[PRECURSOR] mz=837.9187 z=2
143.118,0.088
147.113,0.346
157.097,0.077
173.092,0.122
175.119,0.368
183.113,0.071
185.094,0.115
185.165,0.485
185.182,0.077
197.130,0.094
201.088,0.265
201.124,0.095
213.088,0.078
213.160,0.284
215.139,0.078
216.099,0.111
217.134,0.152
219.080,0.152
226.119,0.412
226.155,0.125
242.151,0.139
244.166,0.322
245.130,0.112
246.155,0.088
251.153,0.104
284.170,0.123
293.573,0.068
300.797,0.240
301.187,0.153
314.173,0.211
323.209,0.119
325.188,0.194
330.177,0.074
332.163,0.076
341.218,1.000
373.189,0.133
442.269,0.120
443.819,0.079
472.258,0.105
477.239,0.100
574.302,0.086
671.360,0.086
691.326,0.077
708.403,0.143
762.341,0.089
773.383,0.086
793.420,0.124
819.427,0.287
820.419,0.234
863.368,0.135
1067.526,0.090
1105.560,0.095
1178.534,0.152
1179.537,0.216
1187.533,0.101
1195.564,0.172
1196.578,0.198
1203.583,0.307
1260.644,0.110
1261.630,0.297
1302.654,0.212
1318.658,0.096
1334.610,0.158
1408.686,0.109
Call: FPQVSNFFEHTPPK
Conf.: firm
Molecular formula: C80H111N19O21
Theoretical neutral mass: 1673.8202 Da
Mass error: +1.6 ppm
Share of listed intensity explained: 31%
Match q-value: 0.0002
Precursor neutral mass: 1673.823 Da
Stretches of unproven order: F1-P2, S5-H10
Peak assignments: 147.113 [y1]; 217.134 [a2]; 226.155 [y2-H2O]; 244.166 [y2]; 245.130 [b2]; 323.209 [y3-H2O]; 325.188 [internal PQV]; 341.218 [y3]; 373.189 [b3]; 442.269 [y4]; 472.258 [b4]; 1203.583 [y10]; 1302.654 [y11]; 1334.610 [b11]

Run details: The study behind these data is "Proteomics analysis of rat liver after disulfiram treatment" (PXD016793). Organism: Rattus norvegicus. The sample: strain: Sprague-Dawley; material: liver; treatment: disulfiram; dose: 100 mg/kg body weight; medium: standard diet; time: 12 weeks. The digestion used trypsin. Fragmentation by HCD; spectra measured on Q Exactive.